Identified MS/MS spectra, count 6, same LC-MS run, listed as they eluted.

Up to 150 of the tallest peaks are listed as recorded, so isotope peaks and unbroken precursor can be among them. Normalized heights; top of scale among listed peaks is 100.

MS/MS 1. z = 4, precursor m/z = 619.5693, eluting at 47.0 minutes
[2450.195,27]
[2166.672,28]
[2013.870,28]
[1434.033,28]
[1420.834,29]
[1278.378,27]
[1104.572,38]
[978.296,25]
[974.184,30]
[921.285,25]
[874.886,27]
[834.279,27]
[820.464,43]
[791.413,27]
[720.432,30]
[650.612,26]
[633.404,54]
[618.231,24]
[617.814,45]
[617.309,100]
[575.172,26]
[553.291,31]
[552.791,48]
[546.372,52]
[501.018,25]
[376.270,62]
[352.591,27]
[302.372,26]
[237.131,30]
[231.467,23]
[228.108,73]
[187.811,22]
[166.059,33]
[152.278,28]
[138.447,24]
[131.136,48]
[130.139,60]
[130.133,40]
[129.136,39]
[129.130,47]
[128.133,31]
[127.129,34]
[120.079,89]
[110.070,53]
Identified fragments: 376.27 is y1, 546.37 is y3, 633.40 is y4, 720.43 is y5, 237.13 is b2, 1104.57 is b10, 552.79 is b10^2+, 617.31 is b11^2+, 110.07 is immonium H, 120.08 is immonium F, 127.13 is reporter, 128.13 is reporter, 129.13 is reporter, 129.14 is reporter, 130.13 is reporter, 130.14 is reporter, 131.14 is reporter, 553.29 is b10^2+ isotope, 617.81 is b11^2+ isotope
Putative IDs: {"VHGLRNVQAEEM[+15.9949]VEFSSGLK[+229.1629]": 0.90}
PTMs: oxidation on M12 and a TMT 6/10/11-plex tag on K20; Elemental formula: C104[13C]4H176N29[15N]O34S; Backbone bonds with an ion: 7 of 19; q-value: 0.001; Taxon: Mus musculus

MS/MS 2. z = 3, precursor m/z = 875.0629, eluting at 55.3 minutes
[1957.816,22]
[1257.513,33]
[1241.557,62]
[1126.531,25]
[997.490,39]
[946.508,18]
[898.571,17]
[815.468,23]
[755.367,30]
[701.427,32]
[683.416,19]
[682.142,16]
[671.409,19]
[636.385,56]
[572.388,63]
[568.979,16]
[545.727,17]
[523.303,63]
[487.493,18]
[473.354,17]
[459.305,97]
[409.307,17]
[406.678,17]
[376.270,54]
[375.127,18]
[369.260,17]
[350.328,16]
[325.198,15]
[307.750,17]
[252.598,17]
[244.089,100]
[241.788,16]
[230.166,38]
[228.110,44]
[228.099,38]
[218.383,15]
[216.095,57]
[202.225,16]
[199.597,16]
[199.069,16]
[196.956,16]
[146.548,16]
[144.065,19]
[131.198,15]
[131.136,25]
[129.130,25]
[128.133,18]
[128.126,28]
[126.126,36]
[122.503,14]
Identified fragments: 376.27 is y1, 523.30 is y2, 636.39 is y3, 244.09 is b2, 755.37 is b6, 997.49 is b8, 1126.53 is b9, 1241.56 is b10, 459.31 is y2-CH4SO, 572.39 is y3-CH4SO, 701.43 is y4-CH4SO, 815.47 is y5-CH4SO, 946.51 is y6-CH4SO, 216.10 is a2, 375.13 is internal MNE, 230.17 is intact tag, 126.13 is reporter, 128.13 is reporter, 128.13 is reporter, 129.13 is reporter, 131.14 is reporter
Putative IDs: {"NEIQNRLEEDQEDMNELM[+15.9949]K[+229.1629]": 0.90}
PTMs: oxidation on M18 and a TMT 6/10/11-plex tag on K19; Elemental formula: C103[13C]4H176N29[15N]O42S2; Backbone bonds with an ion: 8 of 18; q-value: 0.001; Taxon: Mus musculus

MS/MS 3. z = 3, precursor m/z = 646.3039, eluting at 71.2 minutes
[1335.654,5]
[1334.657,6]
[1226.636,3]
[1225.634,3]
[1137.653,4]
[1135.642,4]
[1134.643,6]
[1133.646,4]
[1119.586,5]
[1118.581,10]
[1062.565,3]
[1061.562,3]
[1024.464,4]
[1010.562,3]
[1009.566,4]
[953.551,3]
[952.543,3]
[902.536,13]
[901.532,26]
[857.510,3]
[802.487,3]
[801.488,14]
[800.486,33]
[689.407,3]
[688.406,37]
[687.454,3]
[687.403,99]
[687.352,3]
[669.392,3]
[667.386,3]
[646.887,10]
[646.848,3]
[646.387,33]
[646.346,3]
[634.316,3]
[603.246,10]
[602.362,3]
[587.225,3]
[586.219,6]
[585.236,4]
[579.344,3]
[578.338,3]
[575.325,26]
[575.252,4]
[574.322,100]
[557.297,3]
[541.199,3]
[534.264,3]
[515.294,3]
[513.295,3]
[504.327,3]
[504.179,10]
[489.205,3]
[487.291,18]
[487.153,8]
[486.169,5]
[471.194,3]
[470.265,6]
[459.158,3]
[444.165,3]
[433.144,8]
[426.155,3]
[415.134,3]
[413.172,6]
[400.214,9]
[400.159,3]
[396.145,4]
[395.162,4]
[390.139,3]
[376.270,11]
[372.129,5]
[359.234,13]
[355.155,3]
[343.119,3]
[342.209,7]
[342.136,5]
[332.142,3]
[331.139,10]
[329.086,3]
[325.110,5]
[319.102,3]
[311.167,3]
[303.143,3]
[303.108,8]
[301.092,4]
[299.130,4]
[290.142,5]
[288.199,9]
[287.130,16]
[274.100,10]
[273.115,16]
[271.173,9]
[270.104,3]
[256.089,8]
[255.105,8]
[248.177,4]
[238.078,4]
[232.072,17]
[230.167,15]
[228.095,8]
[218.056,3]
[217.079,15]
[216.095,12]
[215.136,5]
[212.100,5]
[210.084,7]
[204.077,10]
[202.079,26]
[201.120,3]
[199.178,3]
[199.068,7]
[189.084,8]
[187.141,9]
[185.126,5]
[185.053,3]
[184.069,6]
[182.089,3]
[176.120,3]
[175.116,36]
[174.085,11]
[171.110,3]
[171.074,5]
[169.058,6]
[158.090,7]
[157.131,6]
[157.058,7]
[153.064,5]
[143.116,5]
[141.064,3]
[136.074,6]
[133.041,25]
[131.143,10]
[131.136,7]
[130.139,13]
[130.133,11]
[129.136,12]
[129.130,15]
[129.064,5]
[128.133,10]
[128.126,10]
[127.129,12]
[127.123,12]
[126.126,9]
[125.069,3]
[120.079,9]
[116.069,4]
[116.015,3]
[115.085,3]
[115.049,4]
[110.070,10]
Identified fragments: 175.12 is y1, 288.20 is y2, 359.23 is y3, 487.29 is y4, 574.32 is y5, 687.40 is y6, 800.49 is y7, 901.53 is y8, 1061.56 is y9, 1118.58 is y10, 1334.66 is y12, 202.08 is b2, 273.12 is b3, 433.14 is b4, 504.18 is b5, 603.25 is b6, 158.09 is y1-NH3, 271.17 is y2-NH3, 342.21 is y3-NH3, 470.27 is y4-NH3, 557.30 is y5-NH3, 669.39 is y6-H2O, 184.07 is b2-H2O, 185.05 is b2-NH3, 255.11 is b3-H2O, 256.09 is b3-NH3, 415.13 is b4-H2O, 486.17 is b5-H2O, 487.15 is b5-NH3, 585.24 is b6-H2O, 586.22 is b6-NH3, 174.09 is a2, 575.25 is a6, 143.12 is internal AV-CO, 157.13 is internal AL-CO, 171.11 is internal AV, 185.13 is internal AL, 187.14 is internal TL-CO, 189.08 is internal SE-CO, 199.07 is internal SE-H2O, 201.12 is internal LS, 204.08 is internal AC[+57.0215]-CO, 215.14 is internal TL, 216.10 is internal SQ, 217.08 is internal SE, 218.06 is internal GC[+57.0215], 232.07 is internal AC[+57.0215], 274.10 is internal SEG, 287.13 is internal SQA, 301.09 is internal SAC[+57.0215]-H2O, 303.11 is internal AC[+57.0215]A, 319.10 is internal SAC[+57.0215], 331.14 is internal C[+57.0215]AV, 390.14 is internal SAC[+57.0215]A, 400.21 is internal LSQA, 133.04 is immonium C(cam), 126.13 is reporter, 127.12 is reporter, 127.13 is reporter, 128.13 is reporter, 128.13 is reporter, 129.13 is reporter, 129.14 is reporter, 130.13 is reporter, 130.14 is reporter, 131.14 is reporter, 131.14 is reporter, 176.12 is y1 isotope, 332.14 is internal C[+57.0215]AV isotope, 575.33 is y5 isotope, 587.23 is b6-NH3 isotope, 688.41 is y6 isotope, 689.41 is y6 2nd isotope, 801.49 is y7 isotope, 802.49 is y7 2nd isotope, 902.54 is y8 isotope, 1062.57 is y9 isotope, 1119.59 is y10 isotope, 1335.65 is y12 isotope
Putative IDs: {"NSAC[+57.0215]AVSEGC[+57.0215]TLLSQALR": 0.99}
PTMs: carbamidomethylation on C4 and carbamidomethylation on C10; Elemental formula: C77H133N25O29S2; Backbone bonds with an ion: 15 of 17; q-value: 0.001; Taxon: Mus musculus

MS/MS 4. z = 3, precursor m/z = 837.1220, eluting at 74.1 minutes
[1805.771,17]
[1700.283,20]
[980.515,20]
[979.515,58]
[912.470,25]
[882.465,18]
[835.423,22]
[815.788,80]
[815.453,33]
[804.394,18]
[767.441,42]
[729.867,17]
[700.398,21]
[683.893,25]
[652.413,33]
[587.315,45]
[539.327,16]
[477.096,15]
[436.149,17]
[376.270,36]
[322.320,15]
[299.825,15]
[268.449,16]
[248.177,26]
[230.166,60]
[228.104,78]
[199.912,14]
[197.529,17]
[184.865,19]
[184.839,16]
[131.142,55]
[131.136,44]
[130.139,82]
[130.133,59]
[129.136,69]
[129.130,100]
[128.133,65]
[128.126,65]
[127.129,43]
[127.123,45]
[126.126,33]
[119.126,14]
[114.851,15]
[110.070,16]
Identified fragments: 376.27 is y1, 539.33 is y2, 652.41 is y3, 767.44 is y4, 882.47 is y5, 979.52 is y6, 587.32 is b3, 700.40 is b4, 912.47 is b6-CH4SO, 815.45 is precursor-CH4SO^3+, 230.17 is intact tag, 126.13 is reporter, 127.12 is reporter, 127.13 is reporter, 128.13 is reporter, 128.13 is reporter, 129.13 is reporter, 129.14 is reporter, 130.13 is reporter, 130.14 is reporter, 131.14 is reporter, 131.14 is reporter, 815.79 is precursor-CH4SO^3+ isotope, 980.52 is y6 isotope
Putative IDs: {"[+229.1629]-ELDIM[+15.9949]EPK[+229.1629]VPDDIYK[+229.1629] selected as M+1": 0.99}
PTMs: a TMT 6/10/11-plex tag on the N-terminus, oxidation on M5, a TMT 6/10/11-plex tag on K8 and a TMT 6/10/11-plex tag on K15; Elemental formula: C105[13C]12H189N20[15N]3O34S; Backbone bonds with an ion: 8 of 14; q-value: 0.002; Taxon: Mus musculus

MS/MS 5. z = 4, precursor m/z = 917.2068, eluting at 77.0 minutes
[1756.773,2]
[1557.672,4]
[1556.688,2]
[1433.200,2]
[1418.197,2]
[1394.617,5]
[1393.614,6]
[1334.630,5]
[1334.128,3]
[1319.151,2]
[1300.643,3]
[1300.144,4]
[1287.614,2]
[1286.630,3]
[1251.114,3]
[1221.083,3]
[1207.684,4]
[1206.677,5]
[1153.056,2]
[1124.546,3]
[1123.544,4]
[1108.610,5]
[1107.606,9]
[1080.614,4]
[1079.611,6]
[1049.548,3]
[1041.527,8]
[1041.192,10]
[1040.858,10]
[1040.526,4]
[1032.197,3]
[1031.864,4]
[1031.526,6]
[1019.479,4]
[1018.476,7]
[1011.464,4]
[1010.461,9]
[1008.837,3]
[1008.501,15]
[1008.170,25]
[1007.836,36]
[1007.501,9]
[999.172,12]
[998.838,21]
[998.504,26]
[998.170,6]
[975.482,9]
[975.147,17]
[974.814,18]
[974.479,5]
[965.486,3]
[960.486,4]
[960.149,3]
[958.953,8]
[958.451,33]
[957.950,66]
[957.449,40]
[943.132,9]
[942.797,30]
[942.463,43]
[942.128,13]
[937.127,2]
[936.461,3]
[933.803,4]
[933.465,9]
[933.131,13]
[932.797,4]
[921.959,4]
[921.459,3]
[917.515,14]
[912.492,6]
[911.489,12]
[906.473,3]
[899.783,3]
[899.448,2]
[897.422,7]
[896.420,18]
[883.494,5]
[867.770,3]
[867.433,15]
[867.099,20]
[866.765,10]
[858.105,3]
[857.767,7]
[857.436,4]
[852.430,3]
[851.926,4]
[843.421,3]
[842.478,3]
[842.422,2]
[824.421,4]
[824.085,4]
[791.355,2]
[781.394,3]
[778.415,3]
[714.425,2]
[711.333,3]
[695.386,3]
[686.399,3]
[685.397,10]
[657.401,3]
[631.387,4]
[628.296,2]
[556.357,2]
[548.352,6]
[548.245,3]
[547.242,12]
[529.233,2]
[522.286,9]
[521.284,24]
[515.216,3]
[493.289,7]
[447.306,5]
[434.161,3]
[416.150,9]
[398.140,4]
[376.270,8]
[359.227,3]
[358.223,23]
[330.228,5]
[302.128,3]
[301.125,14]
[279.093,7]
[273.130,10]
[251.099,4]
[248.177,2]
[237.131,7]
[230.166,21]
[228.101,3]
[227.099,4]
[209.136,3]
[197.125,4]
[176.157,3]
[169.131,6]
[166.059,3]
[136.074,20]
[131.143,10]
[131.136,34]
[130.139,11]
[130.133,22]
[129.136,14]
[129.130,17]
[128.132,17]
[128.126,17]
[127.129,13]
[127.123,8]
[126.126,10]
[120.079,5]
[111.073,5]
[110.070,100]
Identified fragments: 547.24 is y4, 842.42 is y7, 358.22 is b1, 521.28 is b2, 781.39 is b4, 896.42 is b5, 1010.46 is b6, 1123.54 is b7, 957.45 is b14^2+, 866.77 is b18^3+, 942.13 is b20^3+, 974.48 is b21^3+, 1007.50 is b22^3+, 1040.53 is b23^3+, 529.23 is y4-H2O, 628.30 is y5-H2O, 330.23 is a1, 493.29 is a2, 416.15 is internal HYD, 515.22 is internal VHYD, 522.29 is internal PEPVV, 556.36 is internal PTK[+229.1629], 685.40 is internal PTK[+229.1629]E, 711.33 is internal PVVHYD, 911.49 is internal PTK[+229.1629]EPE, 110.07 is immonium H, 136.07 is immonium Y, 230.17 is intact tag, 126.13 is reporter, 127.12 is reporter, 127.13 is reporter, 128.13 is reporter, 128.13 is reporter, 129.13 is reporter, 129.14 is reporter, 130.13 is reporter, 130.14 is reporter, 131.14 is reporter, 131.14 is reporter, 111.07 is immonium H isotope, 359.23 is b1 isotope, 548.25 is y4 isotope, 686.40 is internal PTK[+229.1629]E isotope, 867.10 is b18^3+ isotope, 867.43 is b18^3+ 2nd isotope, 867.77 is b18^3+ 3rd isotope, 897.42 is b5 isotope, 912.49 is internal PTK[+229.1629]EPE isotope, 957.95 is b14^2+ isotope, 958.45 is b14^2+ 2nd isotope, 958.95 is b14^2+ 3rd isotope, 1011.46 is b6 isotope, 1040.86 is b23^3+ isotope, 1041.19 is b23^3+ 2nd isotope, 1041.53 is b23^3+ 3rd isotope, 1124.55 is b7 isotope
Putative IDs: {"[+229.1629]-QYPYN[+0.9840]NLYLERGGDPTK[+229.1629]EPEPVVHYDI": 0.98}
PTMs: a TMT 6/10/11-plex tag on the N-terminus, deamidation on N5 and a TMT 6/10/11-plex tag on K17; Elemental formula: C162[13C]8H251N37[15N]2O51; Backbone bonds with an ion: 12 of 26; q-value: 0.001; Taxon: Mus musculus

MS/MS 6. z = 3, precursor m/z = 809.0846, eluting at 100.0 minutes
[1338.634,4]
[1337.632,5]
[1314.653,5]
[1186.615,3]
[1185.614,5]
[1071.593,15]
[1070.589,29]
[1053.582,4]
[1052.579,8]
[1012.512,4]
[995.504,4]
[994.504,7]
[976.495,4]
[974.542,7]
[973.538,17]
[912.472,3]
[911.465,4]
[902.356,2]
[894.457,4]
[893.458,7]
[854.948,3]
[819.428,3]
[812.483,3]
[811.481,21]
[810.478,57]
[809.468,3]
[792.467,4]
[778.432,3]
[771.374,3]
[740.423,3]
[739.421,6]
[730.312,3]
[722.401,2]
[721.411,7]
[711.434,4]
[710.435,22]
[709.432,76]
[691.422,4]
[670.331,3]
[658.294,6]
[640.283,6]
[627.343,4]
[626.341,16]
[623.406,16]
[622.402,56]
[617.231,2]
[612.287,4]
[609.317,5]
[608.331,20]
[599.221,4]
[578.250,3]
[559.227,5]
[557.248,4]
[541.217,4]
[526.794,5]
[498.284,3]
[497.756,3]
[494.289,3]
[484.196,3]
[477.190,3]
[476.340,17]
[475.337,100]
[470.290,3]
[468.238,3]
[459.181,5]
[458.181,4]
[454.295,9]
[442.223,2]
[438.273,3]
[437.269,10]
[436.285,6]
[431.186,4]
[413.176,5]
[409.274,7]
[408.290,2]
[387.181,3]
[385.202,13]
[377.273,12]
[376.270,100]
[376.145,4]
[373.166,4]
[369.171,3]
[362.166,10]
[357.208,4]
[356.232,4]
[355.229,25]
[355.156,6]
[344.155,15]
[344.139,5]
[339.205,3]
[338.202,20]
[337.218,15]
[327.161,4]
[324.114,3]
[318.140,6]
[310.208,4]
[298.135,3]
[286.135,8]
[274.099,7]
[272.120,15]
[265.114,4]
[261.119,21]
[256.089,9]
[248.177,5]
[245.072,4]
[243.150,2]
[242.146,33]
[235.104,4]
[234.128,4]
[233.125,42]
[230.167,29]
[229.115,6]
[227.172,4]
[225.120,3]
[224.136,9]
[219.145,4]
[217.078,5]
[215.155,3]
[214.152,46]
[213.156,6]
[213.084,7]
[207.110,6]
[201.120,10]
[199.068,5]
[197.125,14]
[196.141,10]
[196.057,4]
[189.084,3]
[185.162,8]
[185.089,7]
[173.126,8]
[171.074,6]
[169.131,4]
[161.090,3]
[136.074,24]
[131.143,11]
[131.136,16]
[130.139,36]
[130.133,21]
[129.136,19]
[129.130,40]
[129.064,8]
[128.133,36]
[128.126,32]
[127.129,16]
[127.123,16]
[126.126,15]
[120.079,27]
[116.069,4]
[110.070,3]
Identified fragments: 376.27 is y1, 475.34 is y2, 622.40 is y3, 709.43 is y4, 973.54 is y6, 1070.59 is y7, 1185.61 is y8, 1314.65 is y9, 242.15 is b2, 355.23 is b3, 454.30 is b4, 626.34 is b6, 739.42 is b7, 911.47 is b9, 1012.51 is b10, 691.42 is y4-H2O, 792.47 is y5-H2O, 1052.58 is y7-H2O, 526.79 is y7-H2O^2+, 224.14 is b2-H2O, 225.12 is b2-NH3, 337.22 is b3-H2O, 338.20 is b3-NH3, 436.29 is b4-H2O, 437.27 is b4-NH3, 494.29 is b5-NH3, 608.33 is b6-H2O, 609.32 is b6-NH3, 721.41 is b7-H2O, 722.40 is b7-NH3, 778.43 is b8-H2O, 893.46 is b9-H2O, 994.50 is b10-H2O, 1337.63 is b13-H2O, 214.15 is a2, 161.09 is internal TS-CO, 171.07 is internal TS-H2O, 173.13 is internal TV-CO, 185.09 is internal DP-CO, 185.16 is internal LV-CO, 189.08 is internal TS, 199.07 is internal DT-H2O, 201.12 is internal TV, 207.11 is internal SF-CO, 213.08 is internal DP, 213.16 is internal LV, 217.08 is internal DT, 227.17 is internal IL, 229.12 is internal DI, 233.13 is internal PY-CO, 235.10 is internal SF, 245.07 is internal ED, 256.09 is internal GDT-H2O, 261.12 is internal PY, 265.11 is internal YT, 272.12 is internal VGD, 274.10 is internal GDT, 286.14 is internal GDI, 344.14 is internal VED, 344.16 is internal PYT-H2O, 362.17 is internal PYT, 373.17 is internal GDTV, 376.15 is internal DPY, 385.20 is internal LVGD, 387.18 is internal IGDT, 477.19 is internal DPYT, 120.08 is immonium F, 136.07 is immonium Y, 230.17 is intact tag, 126.13 is reporter, 127.12 is reporter, 127.13 is reporter, 128.13 is reporter, 128.13 is reporter, 129.13 is reporter, 129.14 is reporter, 130.13 is reporter, 130.14 is reporter, 131.14 is reporter, 131.14 is reporter, 215.16 is a2 isotope, 234.13 is internal PY-CO isotope, 243.15 is b2 isotope, 339.21 is b3-NH3 isotope, 356.23 is b3 isotope, 377.27 is y1 isotope, 438.27 is b4-NH3 isotope, 476.34 is y2 isotope, 623.41 is y3 isotope, 627.34 is b6 isotope, 710.44 is y4 isotope, 711.43 is y4 2nd isotope, 740.42 is b7 isotope, 894.46 is b9-H2O isotope, 912.47 is b9 isotope, 974.54 is y6 isotope, 995.50 is b10-H2O isotope, 1053.58 is y7-H2O isotope, 1071.59 is y7 isotope, 1186.62 is y8 isotope, 1338.63 is b13-H2O isotope
Putative IDs: {"QILVGDIGDTVEDPYTSFVK[+229.1629]": 0.99}
PTMs: a TMT 6/10/11-plex tag on K20; Elemental formula: C107[13C]4H174N23[15N]O36; Backbone bonds with an ion: 15 of 19; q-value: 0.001; Taxon: Mus musculus

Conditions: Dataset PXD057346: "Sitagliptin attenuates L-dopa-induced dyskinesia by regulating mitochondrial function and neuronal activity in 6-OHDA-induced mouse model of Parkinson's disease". The material is from Mus musculus. Conditions of this sample: run type: fraction series; material: striatum; mixed conditions: vehicle + L-dopa and sitagliptin + L-dopa; fraction: fraction 11. The enzyme used for digestion was trypsin. Acquisition details: instrument Orbitrap Exploris 240, fragmentation HCD.